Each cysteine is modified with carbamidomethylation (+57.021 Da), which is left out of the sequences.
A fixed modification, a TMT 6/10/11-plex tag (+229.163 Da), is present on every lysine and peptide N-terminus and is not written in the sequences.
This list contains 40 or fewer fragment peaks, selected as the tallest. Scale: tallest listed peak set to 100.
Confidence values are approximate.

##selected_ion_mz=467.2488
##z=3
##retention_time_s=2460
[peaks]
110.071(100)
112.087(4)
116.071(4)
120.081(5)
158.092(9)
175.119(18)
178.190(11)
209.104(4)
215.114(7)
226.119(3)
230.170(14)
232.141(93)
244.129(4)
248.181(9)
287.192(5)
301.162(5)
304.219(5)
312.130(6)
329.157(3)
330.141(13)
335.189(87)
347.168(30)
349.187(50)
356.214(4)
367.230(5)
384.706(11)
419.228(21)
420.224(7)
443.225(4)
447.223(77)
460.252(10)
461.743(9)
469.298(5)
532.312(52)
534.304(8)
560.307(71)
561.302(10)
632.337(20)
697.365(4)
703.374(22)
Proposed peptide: GCLHAATLN[+0.9840]GR
Assignment confidence: 99%
Modified residues: deamidation on N9
Formula: C55[13C]4H99N18[15N]O18S
Monoisotopic mass: 1398.7241 Da
Bonds covered: 10 of 10
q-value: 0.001
Taxon: Homo sapiens
Peak labels: immonium H = 110.071 | y2 = 232.141 | b2 = 447.223 | b3 = 560.307 | a3 = 532.312 | b4^2 = 349.187 | y3 = 347.168 | y7 = 703.374 | a2 = 419.228 | y6 = 632.337 | y1 = 175.119 | intact tag = 230.170 | y3-NH3 = 330.141 | b5^2 = 384.706 | y5 = 561.302 | y4 = 460.252 | y1-NH3 = 158.092 | b7-H2O^2 = 461.743 | b6^2 = 420.224 | y2-NH3 = 215.114 | b1 = 287.192 | y4-NH3 = 443.225 | internal AAT = 244.129 | internal HA = 209.104 | b4 = 697.365 | immonium R-NH3 = 112.087 | y3-H2O = 329.157 | internal AAT-H2O = 226.119

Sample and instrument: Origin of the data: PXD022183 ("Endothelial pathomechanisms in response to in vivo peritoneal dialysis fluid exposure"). Species sampled: Homo sapiens. Micro-dissected arteriolar rings lysed in urea/thiourea/CHAPS buffer, FASP tryptic digestion, TMT 10-plex labelling, pooled, high-pH reverse-phase offline fractionation, low-pH nano-LC-MS/MS with data-dependent top-15 HCD on Orbitrap. Digestion was done with trypsin. Mass spectrometer Q Exactive, fragmentation HCD.